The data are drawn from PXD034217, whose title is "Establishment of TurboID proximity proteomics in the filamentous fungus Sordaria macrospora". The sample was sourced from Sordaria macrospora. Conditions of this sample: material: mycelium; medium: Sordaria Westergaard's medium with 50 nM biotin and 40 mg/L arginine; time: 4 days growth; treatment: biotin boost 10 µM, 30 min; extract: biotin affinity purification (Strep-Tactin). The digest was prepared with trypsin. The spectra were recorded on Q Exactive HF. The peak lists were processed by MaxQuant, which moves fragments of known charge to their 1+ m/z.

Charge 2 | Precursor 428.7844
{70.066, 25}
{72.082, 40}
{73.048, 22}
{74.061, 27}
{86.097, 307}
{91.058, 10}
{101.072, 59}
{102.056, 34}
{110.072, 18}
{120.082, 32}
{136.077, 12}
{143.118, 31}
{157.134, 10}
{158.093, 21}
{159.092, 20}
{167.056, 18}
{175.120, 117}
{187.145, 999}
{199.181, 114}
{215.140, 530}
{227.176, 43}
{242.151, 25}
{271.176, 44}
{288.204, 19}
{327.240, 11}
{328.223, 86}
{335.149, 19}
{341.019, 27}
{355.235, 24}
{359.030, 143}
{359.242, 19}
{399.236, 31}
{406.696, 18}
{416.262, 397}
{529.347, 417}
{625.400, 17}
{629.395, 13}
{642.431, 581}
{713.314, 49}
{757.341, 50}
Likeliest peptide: TLLIGAIR - 99%
PTMs: none
Molecular formula: C39H73N11O10
Bond coverage: 6 of 7
From protein: Pyruvate carboxylase (SMACR_05967, A0A8S8ZUM7)
Location: 725-732
Taxon: Sordaria macrospora
Precursor neutral mass: 855.554 Da
Termini: one end was not made by the enzyme
Order not fixed by the main ion series: T1-L2
Ion assignments: 74.061 a1+ | 86.097 L/I immonium | 158.093 y1-NH3+ | 175.120 y1+ | 187.145 a2+ | 199.181 internal LL-CO | 215.140 b2+ | 227.176 internal LL | 242.151 internal IGA | 271.176 y2-NH3+ | 288.204 y2+ | 328.223 b3+ | 355.235 internal LIGA | 359.242 y3+ | 399.236 y4-NH3+ | 416.262 y4+ | 529.347 y5+ | 625.400 y6-NH3+ | 642.431 y6+